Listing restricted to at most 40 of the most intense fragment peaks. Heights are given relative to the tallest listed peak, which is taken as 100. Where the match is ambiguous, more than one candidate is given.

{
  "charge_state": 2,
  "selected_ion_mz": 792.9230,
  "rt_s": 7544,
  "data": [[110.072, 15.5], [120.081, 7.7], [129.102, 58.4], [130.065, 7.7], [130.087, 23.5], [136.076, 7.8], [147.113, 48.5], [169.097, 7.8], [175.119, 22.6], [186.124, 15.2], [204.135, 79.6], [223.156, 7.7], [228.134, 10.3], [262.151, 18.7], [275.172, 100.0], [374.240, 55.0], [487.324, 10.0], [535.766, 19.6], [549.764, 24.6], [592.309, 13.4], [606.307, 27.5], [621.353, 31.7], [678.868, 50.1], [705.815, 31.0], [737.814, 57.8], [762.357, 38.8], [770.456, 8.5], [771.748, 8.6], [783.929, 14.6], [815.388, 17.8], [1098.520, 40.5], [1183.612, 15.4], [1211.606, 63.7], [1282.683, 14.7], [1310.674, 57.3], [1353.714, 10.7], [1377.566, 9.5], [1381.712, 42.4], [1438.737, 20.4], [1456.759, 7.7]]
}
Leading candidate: LDDSVREPWIVAGK
How sure: 99%
Lower-ranked matches: none in contention
Modified residues: none | Elemental formula: C71H113N19O22 | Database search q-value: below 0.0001 | Source protein: SD06626p (Chro, Q8T9D1) | Species: Drosophila melanogaster | Neutral mass: 1583.831 Da
Interpreted peaks:
  275.17 y3
  204.14 y2
  1211.61 b10
  129.10 y1-H2O
  1310.67 b11
  374.24 y4
  678.87 y12²⁺
  147.11 y1
  1381.71 b12
  1098.52 b9
  621.35 y11²⁺
  606.31 b10²⁺
  549.76 b9²⁺
  130.09 y1-NH3
  1438.74 b13
  815.39 b7
  1183.61 a10
  186.12 y2-H2O
  1282.68 a11
  1353.71 a12
  228.13 int. VAG
  487.32 y5
  770.46 y7

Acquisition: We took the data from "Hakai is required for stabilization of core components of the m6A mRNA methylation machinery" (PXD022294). The sample under study is from Drosophila melanogaster. Experimental condition: strain: S2R+; material: cells; genotype: control knockdown (lacZ dsRNA). Digestion protease: trypsin. Recorded with HCD fragmentation (instrument: Q Exactive Plus).